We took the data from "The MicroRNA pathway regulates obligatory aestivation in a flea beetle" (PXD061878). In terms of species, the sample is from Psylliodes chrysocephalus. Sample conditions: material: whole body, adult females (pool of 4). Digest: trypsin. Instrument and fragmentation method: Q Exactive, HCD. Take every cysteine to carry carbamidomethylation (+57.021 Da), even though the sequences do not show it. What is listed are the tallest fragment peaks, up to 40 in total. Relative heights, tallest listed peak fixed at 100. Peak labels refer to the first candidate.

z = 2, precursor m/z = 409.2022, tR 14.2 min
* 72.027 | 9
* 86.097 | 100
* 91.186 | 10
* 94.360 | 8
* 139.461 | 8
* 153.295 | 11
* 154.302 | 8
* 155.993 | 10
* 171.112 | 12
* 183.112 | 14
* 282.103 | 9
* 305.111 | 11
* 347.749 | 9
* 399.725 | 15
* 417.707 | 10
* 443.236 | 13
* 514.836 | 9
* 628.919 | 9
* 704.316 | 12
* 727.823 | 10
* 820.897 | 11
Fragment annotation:
y5	443.236
y8 +GGM(+15.99)	704.316
b2 +LG	171.112
imm L/I	86.097
Sequence: LGGM(+15.99)GGGPR, good, 90%
Elemental formula: C32H56N12O11S
Calculated mass: 816.3912 Da
Error: -1.7 ppm
Taxon: Psylliodes chrysocephalus
Observed mass: 816.390 Da
Residues the ladder does not order: G3-M4, G5-R9